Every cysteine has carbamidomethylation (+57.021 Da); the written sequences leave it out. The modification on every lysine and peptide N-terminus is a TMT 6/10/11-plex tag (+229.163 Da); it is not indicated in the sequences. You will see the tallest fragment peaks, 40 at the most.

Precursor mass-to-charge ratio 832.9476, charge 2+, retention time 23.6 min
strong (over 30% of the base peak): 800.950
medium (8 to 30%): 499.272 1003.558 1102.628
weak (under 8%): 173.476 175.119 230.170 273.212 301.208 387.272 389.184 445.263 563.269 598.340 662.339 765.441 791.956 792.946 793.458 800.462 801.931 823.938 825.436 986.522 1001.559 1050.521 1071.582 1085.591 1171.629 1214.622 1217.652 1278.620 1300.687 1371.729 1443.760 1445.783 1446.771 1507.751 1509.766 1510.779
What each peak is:
- y1 +R, 175.119
- y3 +LV, 387.272
- y8, 1003.558
- y9 +V, 1102.628
- y10 +D, 1217.652
- b1 +A, 301.208
- b3 +M[Oxidation]D, 563.269
- b4 +V, 662.339
- b7 +PYQ, 1050.521
- b9 +VE, 1278.620
- y9-17, 1085.591
- y11-64, 1300.687
- b3-64, 499.272
- b4-64, 598.340
- b7-64, 986.522
- b9-64, 1214.622
- a1, 273.212
- p-64^2, 800.950
- p-18^2, 823.938
- internal PYQ, 389.184
- intact tag, 230.170
Candidates:
1) AM[Oxidation]DVPYQVELVR (confidence 99%)
PTMs: oxidation on M2
Chemical formula: C71[13C]4H122N17[15N]O22S
Monoisotopic mass: 1663.8806 Da
Matched intensity: 79%
Backbone bonds with an ion: 7 of 11
Measured neutral mass: 1663.881 Da
Residues the ladder does not order: P5-Q7, V8-E9, L10-V11

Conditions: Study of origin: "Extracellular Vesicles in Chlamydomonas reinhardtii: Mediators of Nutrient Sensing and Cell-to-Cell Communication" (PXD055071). The biological material was derived from Chlamydomonas reinhardtii. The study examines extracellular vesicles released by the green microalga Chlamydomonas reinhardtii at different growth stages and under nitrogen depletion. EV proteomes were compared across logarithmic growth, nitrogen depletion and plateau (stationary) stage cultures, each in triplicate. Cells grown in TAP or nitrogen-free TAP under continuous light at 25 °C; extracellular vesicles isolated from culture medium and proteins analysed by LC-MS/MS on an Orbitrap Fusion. Experimental condition: material: extracellular vesicles from culture medium. Enzyme used for proteolysis: trypsin. Tandem mass spectra were obtained on Orbitrap Fusion by means of HCD fragmentation.